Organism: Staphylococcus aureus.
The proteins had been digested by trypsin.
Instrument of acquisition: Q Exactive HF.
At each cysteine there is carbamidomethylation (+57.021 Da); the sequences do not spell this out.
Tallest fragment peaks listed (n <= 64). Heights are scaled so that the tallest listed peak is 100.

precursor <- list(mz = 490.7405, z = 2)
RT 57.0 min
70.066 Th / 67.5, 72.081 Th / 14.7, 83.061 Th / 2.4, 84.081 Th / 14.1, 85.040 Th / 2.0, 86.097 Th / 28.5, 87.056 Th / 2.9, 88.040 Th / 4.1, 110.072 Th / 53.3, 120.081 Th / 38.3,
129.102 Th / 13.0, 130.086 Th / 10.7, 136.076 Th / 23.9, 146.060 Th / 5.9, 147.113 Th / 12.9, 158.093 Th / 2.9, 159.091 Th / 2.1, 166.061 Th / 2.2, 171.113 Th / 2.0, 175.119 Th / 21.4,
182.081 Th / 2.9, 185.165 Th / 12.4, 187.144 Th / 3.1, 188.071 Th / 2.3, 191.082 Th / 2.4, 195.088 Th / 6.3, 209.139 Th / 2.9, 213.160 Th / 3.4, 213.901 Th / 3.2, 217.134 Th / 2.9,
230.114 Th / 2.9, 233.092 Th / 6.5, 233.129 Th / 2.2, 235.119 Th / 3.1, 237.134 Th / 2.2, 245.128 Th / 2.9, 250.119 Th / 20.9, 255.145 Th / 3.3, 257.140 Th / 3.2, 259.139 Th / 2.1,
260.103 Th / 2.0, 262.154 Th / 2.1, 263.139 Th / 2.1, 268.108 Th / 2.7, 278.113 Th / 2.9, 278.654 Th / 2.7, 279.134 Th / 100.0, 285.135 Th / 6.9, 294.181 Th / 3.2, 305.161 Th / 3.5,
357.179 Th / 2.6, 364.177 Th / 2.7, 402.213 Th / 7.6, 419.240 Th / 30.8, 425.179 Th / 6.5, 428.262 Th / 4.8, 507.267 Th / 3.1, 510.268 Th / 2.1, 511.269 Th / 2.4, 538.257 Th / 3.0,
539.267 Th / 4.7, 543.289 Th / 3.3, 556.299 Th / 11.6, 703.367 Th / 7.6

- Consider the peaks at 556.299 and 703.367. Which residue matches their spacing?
  Gap of 147.068 observed, consistent with residue mass 147.068 for phenylalanine (F).

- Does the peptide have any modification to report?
  No, nothing to report.

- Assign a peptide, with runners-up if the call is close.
  NYFHPFR
Posterior probability: 0.90

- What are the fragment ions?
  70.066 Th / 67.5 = imm(P), 72.081 Th / 14.7 = none, 83.061 Th / 2.4 = none, 84.081 Th / 14.1 = none, 85.040 Th / 2.0 = none, 86.097 Th / 28.5 = none, 87.056 Th / 2.9 = a1, 88.040 Th / 4.1 = none, 110.072 Th / 53.3 = imm(H), 120.081 Th / 38.3 = imm(F),
129.102 Th / 13.0 = none, 130.086 Th / 10.7 = none, 136.076 Th / 23.9 = imm(Y), 146.060 Th / 5.9 = none, 147.113 Th / 12.9 = none, 158.093 Th / 2.9 = y1-NH3, 159.091 Th / 2.1 = none, 166.061 Th / 2.2 = none, 171.113 Th / 2.0 = none, 175.119 Th / 21.4 = y1,
182.081 Th / 2.9 = none, 185.165 Th / 12.4 = none, 187.144 Th / 3.1 = none, 188.071 Th / 2.3 = none, 191.082 Th / 2.4 = none, 195.088 Th / 6.3 = none, 209.139 Th / 2.9 = none, 213.160 Th / 3.4 = none, 213.901 Th / 3.2 = none, 217.134 Th / 2.9 = internal PF-CO,
230.114 Th / 2.9 = none, 233.092 Th / 6.5 = none, 233.129 Th / 2.2 = none, 235.119 Th / 3.1 = internal HP, 237.134 Th / 2.2 = none, 245.128 Th / 2.9 = internal PF, 250.119 Th / 20.9 = a2, 255.145 Th / 3.3 = none, 257.140 Th / 3.2 = internal FH-CO, 259.139 Th / 2.1 = none,
260.103 Th / 2.0 = b2-H2O, 262.154 Th / 2.1 = none, 263.139 Th / 2.1 = none, 268.108 Th / 2.7 = none, 278.113 Th / 2.9 = b2, 278.654 Th / 2.7 = y4²⁺, 279.134 Th / 100.0 = none, 285.135 Th / 6.9 = internal FH, 294.181 Th / 3.2 = none, 305.161 Th / 3.5 = y2-NH3,
357.179 Th / 2.6 = none, 364.177 Th / 2.7 = none, 402.213 Th / 7.6 = y3-NH3, 419.240 Th / 30.8 = y3, 425.179 Th / 6.5 = b3, 428.262 Th / 4.8 = none, 507.267 Th / 3.1 = none, 510.268 Th / 2.1 = none, 511.269 Th / 2.4 = none, 538.257 Th / 3.0 = none,
539.267 Th / 4.7 = none, 543.289 Th / 3.3 = none, 556.299 Th / 11.6 = y4, 703.367 Th / 7.6 = y5

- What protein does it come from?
  Ribosomal protein L11 methyltransferase (prmA, P0A0P5), residues 114 to 120.

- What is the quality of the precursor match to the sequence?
  The error is 0.0 ppm relative to the theoretical m/z of 490.7405.

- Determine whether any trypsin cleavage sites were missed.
  None.

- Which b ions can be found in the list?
  b2 and b3.